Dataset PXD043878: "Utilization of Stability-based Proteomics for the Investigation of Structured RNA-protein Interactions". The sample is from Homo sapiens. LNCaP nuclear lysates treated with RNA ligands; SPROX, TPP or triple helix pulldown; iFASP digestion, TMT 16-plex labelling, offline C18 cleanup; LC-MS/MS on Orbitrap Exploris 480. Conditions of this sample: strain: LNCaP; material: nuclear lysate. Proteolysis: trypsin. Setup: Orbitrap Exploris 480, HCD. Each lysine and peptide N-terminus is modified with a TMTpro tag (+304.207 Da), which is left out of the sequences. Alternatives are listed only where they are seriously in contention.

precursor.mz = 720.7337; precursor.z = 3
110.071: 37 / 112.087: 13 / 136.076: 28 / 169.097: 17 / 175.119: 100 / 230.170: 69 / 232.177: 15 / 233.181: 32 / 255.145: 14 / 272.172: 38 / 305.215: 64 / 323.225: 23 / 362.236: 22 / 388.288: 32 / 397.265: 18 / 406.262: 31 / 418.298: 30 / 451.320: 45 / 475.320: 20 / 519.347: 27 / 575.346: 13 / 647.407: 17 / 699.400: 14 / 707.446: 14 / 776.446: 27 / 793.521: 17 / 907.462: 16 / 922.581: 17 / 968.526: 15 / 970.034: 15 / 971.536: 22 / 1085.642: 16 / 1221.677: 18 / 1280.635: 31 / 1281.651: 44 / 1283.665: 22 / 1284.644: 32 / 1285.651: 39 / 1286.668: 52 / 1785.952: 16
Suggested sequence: TLQEVTEM[Oxidation]DSVKR
Probability correct: 99%
Mods: oxidation on M8
Formula: C79[13C]14H160N20[15N]4O31S
Error: +1.8 ppm
Explained intensity: 31%
Bonds covered: 6 of 12
Taxon: Homo sapiens
Observed mass: 2159.179 Da
Fragment matches: y1 at 175.119, whole tag at 305.215, b1 at 406.262, b2 at 519.347, b4 at 776.446, y8-CH4SO at 1221.677, y4 2+ at 397.265, b3 at 647.407, y4 at 793.521, precursor-CH4SO 3+ at 699.400, immonium R-NH3 at 112.087